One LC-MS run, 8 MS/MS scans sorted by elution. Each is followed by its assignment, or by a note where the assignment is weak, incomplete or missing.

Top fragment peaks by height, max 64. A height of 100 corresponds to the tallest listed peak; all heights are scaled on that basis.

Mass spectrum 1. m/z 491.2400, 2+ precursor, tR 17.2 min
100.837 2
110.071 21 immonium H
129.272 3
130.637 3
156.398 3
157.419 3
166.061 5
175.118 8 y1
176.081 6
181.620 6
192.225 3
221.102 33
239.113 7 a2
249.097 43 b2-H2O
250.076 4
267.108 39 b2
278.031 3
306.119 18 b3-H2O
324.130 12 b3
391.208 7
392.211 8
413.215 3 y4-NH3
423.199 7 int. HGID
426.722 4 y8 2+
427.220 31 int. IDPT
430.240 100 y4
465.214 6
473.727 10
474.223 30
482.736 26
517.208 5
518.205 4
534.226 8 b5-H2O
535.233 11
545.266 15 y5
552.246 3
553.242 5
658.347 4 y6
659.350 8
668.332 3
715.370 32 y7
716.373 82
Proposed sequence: EHGIDPTGR
Chance of being right: 0.99
Neutral mass: 980.465 Da

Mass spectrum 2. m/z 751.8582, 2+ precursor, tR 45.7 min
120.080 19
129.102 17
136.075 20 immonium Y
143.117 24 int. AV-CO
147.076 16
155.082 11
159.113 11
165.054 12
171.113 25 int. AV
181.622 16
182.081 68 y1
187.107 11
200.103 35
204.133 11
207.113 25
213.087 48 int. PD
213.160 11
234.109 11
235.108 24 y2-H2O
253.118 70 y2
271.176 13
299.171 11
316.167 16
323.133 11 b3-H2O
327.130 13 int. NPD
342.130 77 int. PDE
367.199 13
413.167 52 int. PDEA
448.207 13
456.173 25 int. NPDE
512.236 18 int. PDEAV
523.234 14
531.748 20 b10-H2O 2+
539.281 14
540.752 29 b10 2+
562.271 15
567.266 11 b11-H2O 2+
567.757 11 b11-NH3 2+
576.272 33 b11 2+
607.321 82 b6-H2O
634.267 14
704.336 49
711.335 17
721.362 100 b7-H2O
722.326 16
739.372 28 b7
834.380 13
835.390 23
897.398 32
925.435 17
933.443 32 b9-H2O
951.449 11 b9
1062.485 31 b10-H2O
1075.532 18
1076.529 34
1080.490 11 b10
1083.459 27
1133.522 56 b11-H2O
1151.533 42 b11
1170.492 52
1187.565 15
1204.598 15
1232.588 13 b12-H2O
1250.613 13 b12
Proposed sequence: EPNKGVNPDEAVAY
Chance of being right: 0.90
Neutral mass: 1501.702 Da

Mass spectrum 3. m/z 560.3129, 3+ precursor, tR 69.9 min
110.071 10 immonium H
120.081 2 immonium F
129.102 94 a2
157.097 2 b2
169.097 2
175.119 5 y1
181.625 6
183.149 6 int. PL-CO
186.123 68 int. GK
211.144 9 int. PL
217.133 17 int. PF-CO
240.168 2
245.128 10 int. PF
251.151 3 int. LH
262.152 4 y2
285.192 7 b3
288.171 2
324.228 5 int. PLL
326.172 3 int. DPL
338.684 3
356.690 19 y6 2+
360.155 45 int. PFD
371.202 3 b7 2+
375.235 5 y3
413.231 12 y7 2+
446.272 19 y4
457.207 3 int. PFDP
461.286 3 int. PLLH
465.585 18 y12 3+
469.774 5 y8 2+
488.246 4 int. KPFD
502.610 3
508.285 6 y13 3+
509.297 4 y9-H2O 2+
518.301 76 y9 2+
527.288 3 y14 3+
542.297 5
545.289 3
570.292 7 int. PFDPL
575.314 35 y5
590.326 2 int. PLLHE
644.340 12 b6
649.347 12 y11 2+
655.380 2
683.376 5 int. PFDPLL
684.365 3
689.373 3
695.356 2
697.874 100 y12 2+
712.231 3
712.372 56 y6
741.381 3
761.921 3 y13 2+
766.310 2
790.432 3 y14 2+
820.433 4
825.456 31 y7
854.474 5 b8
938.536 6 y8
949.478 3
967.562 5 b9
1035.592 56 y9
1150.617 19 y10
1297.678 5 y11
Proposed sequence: VGKPFDPLLHEAISR
Chance of being right: 0.99
Neutral mass: 1677.917 Da

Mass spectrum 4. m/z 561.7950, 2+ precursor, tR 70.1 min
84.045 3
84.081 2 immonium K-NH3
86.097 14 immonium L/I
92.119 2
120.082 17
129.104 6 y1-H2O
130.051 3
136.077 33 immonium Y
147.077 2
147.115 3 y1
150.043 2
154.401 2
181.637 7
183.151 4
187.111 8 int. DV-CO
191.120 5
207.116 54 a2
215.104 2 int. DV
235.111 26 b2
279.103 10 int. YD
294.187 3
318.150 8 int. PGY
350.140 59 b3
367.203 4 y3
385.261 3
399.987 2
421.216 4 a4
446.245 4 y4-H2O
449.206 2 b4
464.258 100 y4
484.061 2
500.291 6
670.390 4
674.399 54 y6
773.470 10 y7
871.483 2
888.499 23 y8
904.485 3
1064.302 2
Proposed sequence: AYDVPIPGYK
Chance of being right: 0.99
Neutral mass: 1121.575 Da

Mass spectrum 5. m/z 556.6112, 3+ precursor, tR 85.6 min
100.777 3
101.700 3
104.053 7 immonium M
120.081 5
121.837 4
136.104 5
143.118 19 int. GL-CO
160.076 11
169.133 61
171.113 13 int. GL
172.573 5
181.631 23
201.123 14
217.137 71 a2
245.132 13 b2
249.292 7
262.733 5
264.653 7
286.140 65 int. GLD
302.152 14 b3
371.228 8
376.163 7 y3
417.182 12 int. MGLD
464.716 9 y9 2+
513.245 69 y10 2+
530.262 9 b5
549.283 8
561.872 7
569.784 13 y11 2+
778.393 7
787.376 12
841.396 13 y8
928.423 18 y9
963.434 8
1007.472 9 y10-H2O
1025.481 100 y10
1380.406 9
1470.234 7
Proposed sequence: IMGLDLPSGGHLTHGY
Chance of being right: 0.75
Next best: IMGLDLPSGGHITHGY, 0.10
These differ only by I and L, which have the same mass.
Neutral mass: 1666.812 Da

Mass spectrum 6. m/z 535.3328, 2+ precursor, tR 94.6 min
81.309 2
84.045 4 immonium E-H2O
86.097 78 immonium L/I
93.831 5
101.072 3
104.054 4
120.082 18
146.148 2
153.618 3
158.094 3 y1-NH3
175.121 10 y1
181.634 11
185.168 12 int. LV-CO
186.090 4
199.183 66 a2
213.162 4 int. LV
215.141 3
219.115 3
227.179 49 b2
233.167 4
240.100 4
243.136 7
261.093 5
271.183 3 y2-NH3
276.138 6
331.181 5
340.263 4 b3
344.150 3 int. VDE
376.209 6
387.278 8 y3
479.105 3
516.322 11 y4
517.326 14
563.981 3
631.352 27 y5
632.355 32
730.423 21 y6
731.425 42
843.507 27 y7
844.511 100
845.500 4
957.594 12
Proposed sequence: LLLVDEVIR
Chance of being right: 0.99
Neutral mass: 1068.651 Da

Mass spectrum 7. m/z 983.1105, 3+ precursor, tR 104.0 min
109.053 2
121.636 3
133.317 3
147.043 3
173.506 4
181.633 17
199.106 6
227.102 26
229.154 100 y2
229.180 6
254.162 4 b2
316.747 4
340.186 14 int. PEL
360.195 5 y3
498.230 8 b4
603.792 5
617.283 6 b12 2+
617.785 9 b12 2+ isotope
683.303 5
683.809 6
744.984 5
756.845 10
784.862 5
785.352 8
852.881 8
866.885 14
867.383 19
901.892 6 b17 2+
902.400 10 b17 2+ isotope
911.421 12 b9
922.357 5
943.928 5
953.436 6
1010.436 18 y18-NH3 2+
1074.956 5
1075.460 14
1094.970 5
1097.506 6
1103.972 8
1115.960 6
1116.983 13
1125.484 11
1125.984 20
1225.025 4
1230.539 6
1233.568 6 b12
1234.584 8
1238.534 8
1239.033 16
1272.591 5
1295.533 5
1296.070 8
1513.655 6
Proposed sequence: RPEDIGAGDQGHMFGYATDETPELMPL
Chance of being right: 0.90
Neutral mass: 2946.310 Da

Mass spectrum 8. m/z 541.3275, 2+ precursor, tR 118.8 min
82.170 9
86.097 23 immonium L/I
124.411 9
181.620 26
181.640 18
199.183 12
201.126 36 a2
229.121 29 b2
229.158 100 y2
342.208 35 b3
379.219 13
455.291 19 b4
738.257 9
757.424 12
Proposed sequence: DILLLDVAPL
Chance of being right: 0.35
Next best: DLLLLDVAPL, 0.35
These differ only by I and L, which have the same mass.
Neutral mass: 1080.640 Da

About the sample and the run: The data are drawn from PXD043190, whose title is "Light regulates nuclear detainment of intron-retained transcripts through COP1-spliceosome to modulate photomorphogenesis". This sample is of Arabidopsis thaliana origin. The study asks how light and the E3 ligase COP1 control intron retention and nuclear detainment of intron-retained transcripts through the spliceosome during Arabidopsis seedling photomorphogenesis. For this proteomics part, tagged dominant cop1-6 suppressor proteins (DCS1–DCS6) were immunoprecipitated from overexpression lines, and co-purified proteins were identified to define the DCS interactomes and their links to the spliceosome. The sample: genotype: DCS2 overexpression (YFP tag); treatment: immunoprecipitation bait DCS2 (YFP tag). Digestion of the proteins employed trypsin. The fragmentation method was HCD, and the measurements were made on Orbitrap Fusion.